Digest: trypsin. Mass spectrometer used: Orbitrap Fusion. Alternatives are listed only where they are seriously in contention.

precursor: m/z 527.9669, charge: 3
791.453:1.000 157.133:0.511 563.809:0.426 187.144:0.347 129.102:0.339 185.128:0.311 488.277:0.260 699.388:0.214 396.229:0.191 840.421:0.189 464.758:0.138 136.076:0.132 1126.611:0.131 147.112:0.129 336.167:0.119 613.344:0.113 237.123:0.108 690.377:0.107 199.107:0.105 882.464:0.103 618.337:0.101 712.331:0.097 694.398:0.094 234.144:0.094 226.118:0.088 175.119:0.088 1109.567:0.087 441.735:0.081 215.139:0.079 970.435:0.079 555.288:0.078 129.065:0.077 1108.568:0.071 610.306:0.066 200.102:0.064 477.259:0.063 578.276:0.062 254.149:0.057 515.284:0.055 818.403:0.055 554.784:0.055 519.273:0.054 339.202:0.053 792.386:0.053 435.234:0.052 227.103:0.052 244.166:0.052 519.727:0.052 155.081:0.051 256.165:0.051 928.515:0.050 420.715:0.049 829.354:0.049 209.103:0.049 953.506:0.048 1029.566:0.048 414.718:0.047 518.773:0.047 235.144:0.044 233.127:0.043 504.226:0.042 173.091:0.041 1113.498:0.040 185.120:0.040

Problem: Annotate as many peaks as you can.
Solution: 175.119 -> y1 +R, 694.398 -> y6, 928.515 -> y8 +HP, 464.758 -> y8(2+), 1029.566 -> y9 +T, 515.284 -> y9(2+), 1126.611 -> y10 +P, 563.809 -> y10(2+), 613.344 -> y11(2+) +V, 699.388 -> y13(2+) +AT, 185.128 -> b2 +AL, 256.165 -> b3 +A, 396.229 -> b8(2+), 690.377 -> y13-18(2+), 339.202 -> b4-18, 157.133 -> a2, 155.081 -> AT-18 internal, 173.091 -> AT internal, 199.107 -> PT internal, 209.103 -> HA internal, 336.167 -> PTH internal, 435.234 -> VPTH internal

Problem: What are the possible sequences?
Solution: ALATVPTHPPTHALR (0.99)

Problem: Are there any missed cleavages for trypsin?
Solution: Missed cleavages: none.